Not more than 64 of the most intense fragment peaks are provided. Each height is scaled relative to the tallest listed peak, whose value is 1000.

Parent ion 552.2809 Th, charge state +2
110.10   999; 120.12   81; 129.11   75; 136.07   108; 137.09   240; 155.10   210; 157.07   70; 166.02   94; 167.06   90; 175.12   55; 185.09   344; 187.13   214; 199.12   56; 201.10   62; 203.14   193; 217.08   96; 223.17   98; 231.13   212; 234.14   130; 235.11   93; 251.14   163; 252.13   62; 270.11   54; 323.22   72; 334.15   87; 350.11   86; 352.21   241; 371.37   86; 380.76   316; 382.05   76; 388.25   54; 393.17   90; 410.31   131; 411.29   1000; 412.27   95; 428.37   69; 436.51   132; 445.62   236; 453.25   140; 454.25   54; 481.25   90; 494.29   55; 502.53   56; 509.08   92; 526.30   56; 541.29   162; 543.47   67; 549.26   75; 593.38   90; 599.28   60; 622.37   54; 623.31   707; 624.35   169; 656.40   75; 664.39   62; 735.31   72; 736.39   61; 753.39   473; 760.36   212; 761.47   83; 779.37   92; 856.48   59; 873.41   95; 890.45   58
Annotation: 185.09: y1 +R(+10); 411.29: y3 +PE; 526.30: y4 +D; 623.31: y5 +P; 760.36: y6 +H; 380.76: y6 2+; 873.41: y7 +I; 231.13: b2 +VM; 481.25: b4 +IH; 393.17: y3-H2O; 856.48: y7-NH3; 203.14: a2; 453.25: a4; 543.47: prec-H2O 2+; 110.10: imm. H; 412.27: y3 iso1; 624.35: y5 iso1; 761.47: y6 iso1
Peptide: VMIHPDPER(+10)
Posterior probability: 99%
Mods: a heavy SILAC label on R9
Source protein: Wee1-like protein kinase (WEE1, P30291)
Residues: 548-556
Observed mass: 1102.547 Da

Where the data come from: The origin of the sample is Homo sapiens. The instrument was Orbitrap Fusion. Expect fragment mass errors of up to 0.5 m/z.